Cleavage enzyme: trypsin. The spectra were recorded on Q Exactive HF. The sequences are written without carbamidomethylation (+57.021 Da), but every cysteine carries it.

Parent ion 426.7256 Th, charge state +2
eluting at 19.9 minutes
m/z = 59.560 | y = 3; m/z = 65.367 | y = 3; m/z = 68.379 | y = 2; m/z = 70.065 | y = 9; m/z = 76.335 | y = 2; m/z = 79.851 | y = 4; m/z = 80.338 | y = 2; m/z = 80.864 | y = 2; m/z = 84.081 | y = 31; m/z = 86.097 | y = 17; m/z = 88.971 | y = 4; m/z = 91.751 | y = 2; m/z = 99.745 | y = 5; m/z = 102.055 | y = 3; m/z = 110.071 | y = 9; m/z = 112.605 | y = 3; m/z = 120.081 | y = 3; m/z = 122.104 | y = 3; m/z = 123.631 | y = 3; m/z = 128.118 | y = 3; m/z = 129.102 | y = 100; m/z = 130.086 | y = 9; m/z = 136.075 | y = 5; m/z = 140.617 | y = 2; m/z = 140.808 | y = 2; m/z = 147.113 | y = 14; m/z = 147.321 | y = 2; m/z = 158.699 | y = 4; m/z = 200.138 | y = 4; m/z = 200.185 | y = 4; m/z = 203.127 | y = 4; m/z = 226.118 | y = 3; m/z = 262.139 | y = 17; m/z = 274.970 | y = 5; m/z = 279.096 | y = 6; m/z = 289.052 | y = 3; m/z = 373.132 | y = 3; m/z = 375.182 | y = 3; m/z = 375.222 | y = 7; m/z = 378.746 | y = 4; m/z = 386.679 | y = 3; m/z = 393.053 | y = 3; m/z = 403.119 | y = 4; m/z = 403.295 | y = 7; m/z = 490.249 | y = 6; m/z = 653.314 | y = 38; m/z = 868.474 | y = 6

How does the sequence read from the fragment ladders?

The precursor ion (m/z 426.7256, charge 2+) has a neutral mass of 851.437 Da.

y series, reading in from the C-terminus, initial value water plus a proton (19.018):
y1 147.113: +128.095 = K
y2 262.139: +115.026 = D
y3 375.222: +113.083 = L/I
y4 490.249: +115.027 = D
y5 653.314: +163.065 = Y
What remains between the final y ion and the whole peptide (MH+)? 199.13 = perhaps A + K (order unknown)

These singly charged ions give only part of the sequence: <gap 199.13>YDLDK. Each L may be isoleucine.

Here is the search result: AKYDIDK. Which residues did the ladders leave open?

199.13: AK, 199.132 by calculation
The whole peptide comes to 851.439 Da, against 851.437 measured.

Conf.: very strong, 99%
Identified fragments:
- y1-H2O+, 129.10
- y5+, 653.31
- imm. K-NH3, 84.08
- y2+, 262.14
- imm. L/I, 86.10
- y1+, 147.11
- y1-NH3+, 130.09
- y3+, 375.22
- y4+, 490.25
- imm. Y, 136.08
- b2+, 200.14